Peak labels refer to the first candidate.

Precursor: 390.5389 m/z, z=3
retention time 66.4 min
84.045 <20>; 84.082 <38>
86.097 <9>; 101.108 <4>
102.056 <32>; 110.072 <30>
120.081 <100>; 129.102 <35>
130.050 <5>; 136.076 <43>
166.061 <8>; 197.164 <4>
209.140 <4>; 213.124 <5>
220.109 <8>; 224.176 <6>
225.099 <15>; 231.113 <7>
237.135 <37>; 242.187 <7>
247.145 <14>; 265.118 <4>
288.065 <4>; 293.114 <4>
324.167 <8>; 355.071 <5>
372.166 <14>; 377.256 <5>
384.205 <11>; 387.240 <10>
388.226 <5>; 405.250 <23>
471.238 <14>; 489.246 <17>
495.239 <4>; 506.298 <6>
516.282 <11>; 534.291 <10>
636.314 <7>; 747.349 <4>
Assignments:
489.246 → y4+
636.314 → y5+
242.187 → b2+
405.250 → b3+
534.291 → b4+
372.166 → y3-H2O+
471.238 → y4-H2O+
747.349 → y6-H2O+
224.176 → b2-H2O+
387.240 → b3-H2O+
388.226 → b3-NH3+
516.282 → b4-H2O+
101.108 → a1+
377.256 → a3+
506.298 → a4+
209.140 → int. VH-CO
225.099 → int. HS
237.135 → int. VH
247.145 → int. FV
265.118 → int. YE-CO
293.114 → int. YE
324.167 → int. VHS
384.205 → int. FVH
84.045 → imm E-H2O
84.082 → imm K-NH3
86.097 → imm L/I
102.056 → imm E
110.072 → imm H
120.081 → imm F
136.076 → imm Y
Peptide: KLYEFVHSF
Probability: 99%
Molecular formula: C58H80N12O14
Error: +2.7 ppm
Backbone bonds with an ion: 4 of 8
Taxon: Homo sapiens
Neutral mass: 1168.595 Da

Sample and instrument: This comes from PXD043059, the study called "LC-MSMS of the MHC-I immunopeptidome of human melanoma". The sample was sourced from Homo sapiens. Which protease was used? None; the peptides were measured undigested. Instrument: orbitrap.